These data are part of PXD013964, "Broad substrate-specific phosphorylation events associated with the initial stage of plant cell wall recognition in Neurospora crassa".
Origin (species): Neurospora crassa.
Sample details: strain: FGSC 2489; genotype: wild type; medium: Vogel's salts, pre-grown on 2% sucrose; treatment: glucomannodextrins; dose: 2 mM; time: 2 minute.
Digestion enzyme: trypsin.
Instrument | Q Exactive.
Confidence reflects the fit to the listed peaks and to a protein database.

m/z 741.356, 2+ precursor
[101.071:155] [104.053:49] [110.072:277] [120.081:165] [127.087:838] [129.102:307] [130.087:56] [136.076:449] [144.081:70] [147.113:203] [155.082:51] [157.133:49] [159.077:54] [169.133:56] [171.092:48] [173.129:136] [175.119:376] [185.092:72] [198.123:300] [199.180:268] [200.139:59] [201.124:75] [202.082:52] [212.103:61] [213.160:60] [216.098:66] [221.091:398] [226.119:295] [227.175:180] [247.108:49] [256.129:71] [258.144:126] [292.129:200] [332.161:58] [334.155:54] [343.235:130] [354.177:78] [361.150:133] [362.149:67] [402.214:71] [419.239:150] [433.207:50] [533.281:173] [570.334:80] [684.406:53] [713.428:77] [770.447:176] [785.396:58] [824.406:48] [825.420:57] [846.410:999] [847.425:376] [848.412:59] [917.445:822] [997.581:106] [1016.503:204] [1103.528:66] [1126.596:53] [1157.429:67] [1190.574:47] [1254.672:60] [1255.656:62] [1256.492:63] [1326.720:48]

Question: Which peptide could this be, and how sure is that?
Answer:
* YGASSVAPSENPFR (0.99)

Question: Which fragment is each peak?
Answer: 120.08 = immonium F, 136.08 = immonium Y, 159.08 = internal AS, 175.12 = y1, 185.09 = internal PS, 212.10 = internal NP, 216.10 = internal GAS, 221.09 = b2, 256.13 = internal APS, 258.14 = internal SVA, 292.13 = b3, 361.15 = b4-H2O, 402.21 = y3-NH3, 419.24 = y3, 533.28 = y4, 846.41 = y7, 917.45 = y8, 1016.50 = y9, 1190.57 = y11

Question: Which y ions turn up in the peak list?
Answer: y1, y3, y4, y7, y8, y9 and y11.

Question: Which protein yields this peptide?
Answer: MARVEL domain-containing protein (NCU09527, Q7S0I2), residues 305 to 318.

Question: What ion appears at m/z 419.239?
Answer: The peak at m/z 419.239 is assigned to y3, which represents the last 3 residues (PFR), charge 1+.